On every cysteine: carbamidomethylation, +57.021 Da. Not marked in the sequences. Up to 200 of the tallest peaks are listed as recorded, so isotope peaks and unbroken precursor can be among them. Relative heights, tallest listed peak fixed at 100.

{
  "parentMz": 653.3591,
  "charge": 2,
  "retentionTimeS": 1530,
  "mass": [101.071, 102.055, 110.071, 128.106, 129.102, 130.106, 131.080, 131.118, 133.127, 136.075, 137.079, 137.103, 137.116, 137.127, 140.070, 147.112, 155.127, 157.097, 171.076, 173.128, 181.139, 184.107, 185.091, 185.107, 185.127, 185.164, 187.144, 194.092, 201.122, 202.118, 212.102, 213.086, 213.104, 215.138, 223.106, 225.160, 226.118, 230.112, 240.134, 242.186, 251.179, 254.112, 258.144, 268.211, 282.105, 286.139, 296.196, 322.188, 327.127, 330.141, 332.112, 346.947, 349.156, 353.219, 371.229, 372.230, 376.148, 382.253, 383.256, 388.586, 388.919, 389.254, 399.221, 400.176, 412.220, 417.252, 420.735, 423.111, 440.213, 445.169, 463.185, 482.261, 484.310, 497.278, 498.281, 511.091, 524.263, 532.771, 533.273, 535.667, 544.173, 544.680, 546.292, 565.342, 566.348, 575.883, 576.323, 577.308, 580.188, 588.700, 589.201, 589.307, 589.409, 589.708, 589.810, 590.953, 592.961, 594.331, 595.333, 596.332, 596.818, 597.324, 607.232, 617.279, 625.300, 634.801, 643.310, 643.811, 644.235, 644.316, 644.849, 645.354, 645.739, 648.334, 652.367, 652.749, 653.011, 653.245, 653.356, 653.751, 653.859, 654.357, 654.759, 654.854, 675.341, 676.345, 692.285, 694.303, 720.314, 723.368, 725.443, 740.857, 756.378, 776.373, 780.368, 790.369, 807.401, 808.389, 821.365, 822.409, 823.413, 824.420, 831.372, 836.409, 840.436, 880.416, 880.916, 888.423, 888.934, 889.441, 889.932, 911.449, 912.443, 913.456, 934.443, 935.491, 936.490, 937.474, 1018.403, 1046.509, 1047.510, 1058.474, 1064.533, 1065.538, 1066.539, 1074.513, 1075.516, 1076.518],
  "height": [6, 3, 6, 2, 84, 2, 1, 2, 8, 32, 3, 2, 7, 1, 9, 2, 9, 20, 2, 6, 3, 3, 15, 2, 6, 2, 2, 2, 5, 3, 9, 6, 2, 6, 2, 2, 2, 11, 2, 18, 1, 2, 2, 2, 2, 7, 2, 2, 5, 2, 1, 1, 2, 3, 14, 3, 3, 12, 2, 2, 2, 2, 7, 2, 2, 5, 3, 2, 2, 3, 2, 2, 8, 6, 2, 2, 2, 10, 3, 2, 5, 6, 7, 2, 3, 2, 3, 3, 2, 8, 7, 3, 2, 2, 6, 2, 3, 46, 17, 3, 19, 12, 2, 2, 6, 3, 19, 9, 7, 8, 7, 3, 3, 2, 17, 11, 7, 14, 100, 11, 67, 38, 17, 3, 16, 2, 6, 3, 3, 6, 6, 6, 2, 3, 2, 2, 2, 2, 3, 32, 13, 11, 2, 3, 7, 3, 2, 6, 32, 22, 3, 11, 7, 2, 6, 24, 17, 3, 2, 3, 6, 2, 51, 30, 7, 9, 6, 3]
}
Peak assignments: 653.356 [parent^2+], 129.102 [y1-H2O], 653.859 [parent^2+ iso1], 1064.533 [y8], 654.357 [parent^2+ iso2], 822.409 [y6], 1065.538 [y8 iso1], 935.491 [y7], 596.818 [y9^2+], 242.186 [b2], 936.490 [y7 iso1], 675.341 [y5], 371.229 [b3], 823.413 [y6 iso1], 597.324 [y9^2+ iso1], 824.420 [y6 iso2], 532.771 [y8^2+], 484.310 [b4], 1066.539 [y8 iso2], 546.292 [y4], 644.849 [parent-NH3^2+], 1047.510 [y8-NH3], 417.252 [y3], 102.055 [immonium E], 654.854 [parent^2+ iso3], 533.273 [y8^2+ iso1], 353.219 [b3-H2O], 645.354 [parent-NH3^2+ iso1], 372.230 [b3 iso1], 676.345 [y5 iso1], 130.106 [y1-H2O iso1], 147.112 [y1], 225.160 [b2-NH3], 524.263 [y8-NH3^2+]
Best candidate: LKELFEENRK
ID confidence: very strong, 99%
Modifications: none
Chemical formula: C58H96N16O18
Theoretical neutral mass: 1304.7089 Da
Matched intensity: 46%
Bonds covered: 8 of 9
Protein's organism: Homo sapiens
Measured neutral mass: 1304.704 Da
Order not fixed by the main ion series: N8-R9

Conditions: The sample material stems from Homo sapiens. Recorded for this sample: extract: whole proteome; method: triplex SILAC (light/medium/heavy), basic reversed-phase fractionation, Q Exactive; silac mix: light lenalidomide 1 uM, medium lenalidomide 10 uM, heavy DMSO; fraction: 06. Proteolysis: trypsin. Fragmented by HCD.